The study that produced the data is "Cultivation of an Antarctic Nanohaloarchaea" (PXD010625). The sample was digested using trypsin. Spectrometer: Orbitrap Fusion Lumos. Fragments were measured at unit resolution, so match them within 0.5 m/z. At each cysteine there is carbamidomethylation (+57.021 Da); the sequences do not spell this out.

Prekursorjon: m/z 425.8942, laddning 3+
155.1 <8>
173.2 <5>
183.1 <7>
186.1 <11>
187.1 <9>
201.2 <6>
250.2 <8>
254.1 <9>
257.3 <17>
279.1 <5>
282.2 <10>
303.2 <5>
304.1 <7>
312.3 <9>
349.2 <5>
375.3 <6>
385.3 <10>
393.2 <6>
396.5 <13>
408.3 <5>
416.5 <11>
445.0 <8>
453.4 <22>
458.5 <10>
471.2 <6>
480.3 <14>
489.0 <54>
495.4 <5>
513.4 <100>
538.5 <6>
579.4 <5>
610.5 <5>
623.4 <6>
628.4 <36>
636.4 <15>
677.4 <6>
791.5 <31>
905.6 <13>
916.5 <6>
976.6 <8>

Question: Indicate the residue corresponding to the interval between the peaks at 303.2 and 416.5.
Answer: It works out to 113.3, which fits leucine or isoleucine (L/I) (residue mass 113.1).

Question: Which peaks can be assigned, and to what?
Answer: 303.2 (y2 +RK), 416.5 (y3 +I), 513.4 (y4 +P), 257.3 (y4++), 628.4 (y5 +D), 791.5 (y6 +Y), 396.5 (y6++), 905.6 (y7 +N), 453.4 (y7++), 976.6 (y8 +A), 489.0 (y8++), 538.5 (y9++ +V), 201.2 (b2 +EA), 186.1 (b4++ +VA), 495.4 (y4-H2O), 610.5 (y5-H2O), 183.1 (b2-H2O), 282.2 (b3-H2O), 173.2 (a2)

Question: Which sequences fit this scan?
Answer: EAVANYDPIRK 99%

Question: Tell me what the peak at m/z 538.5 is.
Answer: For m/z 538.5, the assignment is y9++: the last 9 residues (VANYDPIRK), charge 2+.

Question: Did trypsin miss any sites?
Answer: Total missed: 1 (after R10).

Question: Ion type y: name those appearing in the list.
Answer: y2, y3, y4, y5, y6, y7, y8 and y9.